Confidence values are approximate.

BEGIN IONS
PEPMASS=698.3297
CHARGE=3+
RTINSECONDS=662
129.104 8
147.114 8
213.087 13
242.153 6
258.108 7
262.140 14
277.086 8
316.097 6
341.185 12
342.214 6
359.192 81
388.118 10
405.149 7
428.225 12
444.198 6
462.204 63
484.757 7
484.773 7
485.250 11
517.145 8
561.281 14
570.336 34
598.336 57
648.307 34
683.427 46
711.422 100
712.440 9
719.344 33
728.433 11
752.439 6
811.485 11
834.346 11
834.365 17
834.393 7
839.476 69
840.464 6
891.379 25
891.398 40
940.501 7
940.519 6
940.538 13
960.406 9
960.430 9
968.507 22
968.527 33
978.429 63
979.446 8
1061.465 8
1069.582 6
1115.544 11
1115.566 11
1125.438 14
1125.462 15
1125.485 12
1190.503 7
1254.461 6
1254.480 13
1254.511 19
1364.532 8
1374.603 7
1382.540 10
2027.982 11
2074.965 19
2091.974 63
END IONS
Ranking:
  SPSRGLIQEM[+15.9949]SGDASVCPDK (confident, 99%)
Formula: C84H141N25O33S2
Error: +5.1 ppm
Matched intensity: 71%
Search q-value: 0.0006
From protein: Semaphorin-4D (SEMA4D, Q92854)
Protein positions: 537-556
Observed mass: 2091.967 Da
Order not fixed by the main ion series: S1-R4
Fragment annotation:
147.11  y1
262.14  y2
359.19  y3
462.20  y4
561.28  y5
648.31  y6
719.34  y7
834.37  y8
891.38  y9
978.43  y10
1125.46  y11
1254.51  y12
1382.54  y13
428.23  b4
485.25  b5
598.34  b6
711.42  b7
839.48  b8
968.51  b9
484.76  b9^2
1115.54  b10
129.10  y1-18
341.19  y3-18
444.20  y4-18
960.41  y10-18
1061.47  y11-64
1190.50  y12-64
1364.53  y13-18
570.34  a6
683.43  a7
811.49  a8
213.09  PD internal
242.15  IQ internal
258.11  QE internal
277.09  EM[+15.9949] internal
316.10  CPD internal
405.15  QEM[+15.9949] internal

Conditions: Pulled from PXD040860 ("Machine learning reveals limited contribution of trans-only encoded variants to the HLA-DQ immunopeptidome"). Species sampled: Homo sapiens. The sample: run type: fraction series; strain: IHW09090; material: HLA-homozygous B lymphoblastoid cells; medium: RPMI with 15% fetal bovine serum and sodium pyruvate; extract: HLA-DQ-bound peptides (SPVL3 antibody affinity eluate); fraction: RP-HPLC fraction 22. Sample preparation did not include digestion with a protease. Spectra were acquired on TripleTOF 5600.